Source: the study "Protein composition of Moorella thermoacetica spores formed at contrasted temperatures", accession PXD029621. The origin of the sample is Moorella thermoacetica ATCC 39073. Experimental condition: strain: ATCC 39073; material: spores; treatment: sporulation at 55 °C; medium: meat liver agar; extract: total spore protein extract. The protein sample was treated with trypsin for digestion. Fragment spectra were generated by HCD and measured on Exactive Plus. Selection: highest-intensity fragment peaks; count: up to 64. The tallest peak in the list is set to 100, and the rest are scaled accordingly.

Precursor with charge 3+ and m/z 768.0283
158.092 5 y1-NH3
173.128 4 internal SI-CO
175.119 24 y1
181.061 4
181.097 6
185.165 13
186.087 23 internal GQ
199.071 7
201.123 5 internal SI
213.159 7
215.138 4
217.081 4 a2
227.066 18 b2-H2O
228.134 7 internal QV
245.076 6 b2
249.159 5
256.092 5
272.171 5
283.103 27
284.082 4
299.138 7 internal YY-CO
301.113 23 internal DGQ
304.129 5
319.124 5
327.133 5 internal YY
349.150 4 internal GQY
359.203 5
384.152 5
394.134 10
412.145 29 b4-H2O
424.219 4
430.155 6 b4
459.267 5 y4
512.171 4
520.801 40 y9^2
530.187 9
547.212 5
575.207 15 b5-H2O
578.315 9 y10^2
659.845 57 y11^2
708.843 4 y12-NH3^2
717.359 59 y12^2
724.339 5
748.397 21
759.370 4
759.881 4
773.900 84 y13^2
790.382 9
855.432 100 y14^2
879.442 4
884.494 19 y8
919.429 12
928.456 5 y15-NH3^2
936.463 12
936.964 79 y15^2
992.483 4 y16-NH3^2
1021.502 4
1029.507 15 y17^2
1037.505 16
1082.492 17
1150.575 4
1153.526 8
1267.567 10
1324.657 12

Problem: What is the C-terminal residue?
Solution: Arginine, written R.

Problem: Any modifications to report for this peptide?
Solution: Modifications to report: none.

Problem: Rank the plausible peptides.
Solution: EDGQYYLDYDRPQSIGQVR, probability 0.99
Probable co-eluting peptide: LVSSLTGMPVQYNK (2+, m/z 768.91): b2 213.159, y3 424.219, y6 748.397, y7 879.442, y8 936.463, y9 1037.505, y12 1324.657